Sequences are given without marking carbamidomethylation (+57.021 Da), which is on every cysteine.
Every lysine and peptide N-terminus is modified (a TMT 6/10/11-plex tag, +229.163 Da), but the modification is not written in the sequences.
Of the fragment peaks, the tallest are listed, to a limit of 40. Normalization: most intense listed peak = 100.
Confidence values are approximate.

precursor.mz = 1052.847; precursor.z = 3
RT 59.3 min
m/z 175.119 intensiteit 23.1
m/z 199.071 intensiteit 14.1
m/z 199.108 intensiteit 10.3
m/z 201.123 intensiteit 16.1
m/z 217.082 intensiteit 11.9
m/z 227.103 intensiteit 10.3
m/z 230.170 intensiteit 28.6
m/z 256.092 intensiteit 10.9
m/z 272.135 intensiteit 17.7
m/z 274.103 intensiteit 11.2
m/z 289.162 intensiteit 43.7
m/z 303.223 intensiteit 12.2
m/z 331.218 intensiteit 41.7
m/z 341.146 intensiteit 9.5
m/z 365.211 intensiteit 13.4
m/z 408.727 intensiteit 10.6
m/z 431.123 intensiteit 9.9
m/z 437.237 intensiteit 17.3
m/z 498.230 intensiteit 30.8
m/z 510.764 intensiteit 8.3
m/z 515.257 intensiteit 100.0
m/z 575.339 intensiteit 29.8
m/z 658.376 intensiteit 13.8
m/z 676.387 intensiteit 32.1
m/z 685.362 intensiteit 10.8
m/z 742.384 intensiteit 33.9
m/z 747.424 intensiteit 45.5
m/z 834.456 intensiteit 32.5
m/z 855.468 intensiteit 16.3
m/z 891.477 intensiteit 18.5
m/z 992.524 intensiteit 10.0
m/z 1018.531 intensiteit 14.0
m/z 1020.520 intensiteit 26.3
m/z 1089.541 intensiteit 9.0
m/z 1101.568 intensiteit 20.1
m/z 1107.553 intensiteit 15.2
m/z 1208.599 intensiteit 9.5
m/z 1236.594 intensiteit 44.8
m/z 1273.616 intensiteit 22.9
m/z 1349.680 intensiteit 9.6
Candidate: TPFTASGESEILDLEGDM(ox)YLGGLPENR [0.99]
Modifications: oxidation on M18
Molecular formula: C134[13C]4H215N32[15N]O49S
Calculated monoisotopic mass: 3155.5172 Da
Share of listed intensity explained: 91%
Backbone bonds with an ion: 17 of 26
Observed mass: 3155.519 Da
Fragment matches: 175.119 (y1 +R), 289.162 (y2 +N), 515.257 (y4 +PE), 685.362 (y6 +GL), 742.384 (y7 +G), 855.468 (y8 +L), 1018.531 (y9 +Y), 331.218 (b1 +T), 575.339 (b3 +PF), 676.387 (b4 +T), 747.424 (b5 +A), 834.456 (b6 +S), 891.477 (b7 +G), 1020.520 (b8 +E), 1107.553 (b9 +S), 1236.594 (b10 +E), 1349.680 (b11 +I), 272.135 (y2-NH3), 498.230 (y4-NH3), 1101.568 (y10-CH4SO), 1273.616 (y12-CH4SO), 658.376 (b4-H2O), 1089.541 (b9-H2O), 303.223 (a1), 992.524 (a8), 1208.599 (a10), 199.071 (int(ES-H2O)), 199.108 (int(PE-CO)), 217.082 (int(ES)), 227.103 (int(PE)), 256.092 (int(SGE-H2O)), 274.103 (int(SGE)), 341.146 (int(PEN)), 230.170 (intact tag)

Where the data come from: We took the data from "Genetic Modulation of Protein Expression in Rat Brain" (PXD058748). Material from Rattus norvegicus was analysed. Sample details: material: whole brain. The peptides result from digestion with trypsin. The measurements used Orbitrap Fusion as the mass spectrometer and HCD for fragmentation.